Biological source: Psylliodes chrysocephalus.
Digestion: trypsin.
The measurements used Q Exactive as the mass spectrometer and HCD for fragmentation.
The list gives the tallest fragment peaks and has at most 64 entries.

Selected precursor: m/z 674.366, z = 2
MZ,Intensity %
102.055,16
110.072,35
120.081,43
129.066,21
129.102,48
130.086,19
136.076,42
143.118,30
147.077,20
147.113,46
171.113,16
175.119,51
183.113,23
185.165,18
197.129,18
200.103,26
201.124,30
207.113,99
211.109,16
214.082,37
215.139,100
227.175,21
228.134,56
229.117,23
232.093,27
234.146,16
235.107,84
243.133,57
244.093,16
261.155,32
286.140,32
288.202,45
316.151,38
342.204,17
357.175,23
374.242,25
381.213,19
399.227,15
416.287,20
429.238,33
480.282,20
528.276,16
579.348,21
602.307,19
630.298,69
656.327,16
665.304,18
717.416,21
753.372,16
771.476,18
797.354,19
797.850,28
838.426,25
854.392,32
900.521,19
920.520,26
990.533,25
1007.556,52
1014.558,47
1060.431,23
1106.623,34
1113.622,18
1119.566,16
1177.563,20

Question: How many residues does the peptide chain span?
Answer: Residue count: 12.

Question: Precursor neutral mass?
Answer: The m/z less the proton mass (1.00728), all multiplied by 2, is 1346.717 Da.

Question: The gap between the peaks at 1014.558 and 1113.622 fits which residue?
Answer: For a gap of 99.064, the match is valine (V), with residue mass 99.068.

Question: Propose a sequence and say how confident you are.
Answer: SFVNENIQGLVK
Probability: 99%
Also possible: none close

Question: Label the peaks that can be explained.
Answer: y1 = 147.11 | y4 = 416.29 | y7 = 771.48 | y8 = 900.52 | y9 = 1014.56 | y10 = 1113.62 | b2 = 235.11 | y1-H2O = 129.10 | y1-NH3 = 130.09 | a2 = 207.11 | ENI internal = 357.18 | imm(E) = 102.06 | imm(F) = 120.08

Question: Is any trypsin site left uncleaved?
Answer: Missed sites: 0.

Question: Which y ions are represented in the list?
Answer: y1, y4, y7, y8, y9 and y10.

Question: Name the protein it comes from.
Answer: Tyrosine--tRNA ligase (PSYICH_LOCUS1925, A0A9P0G705), residues 117 to 128.

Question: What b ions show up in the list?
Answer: b2.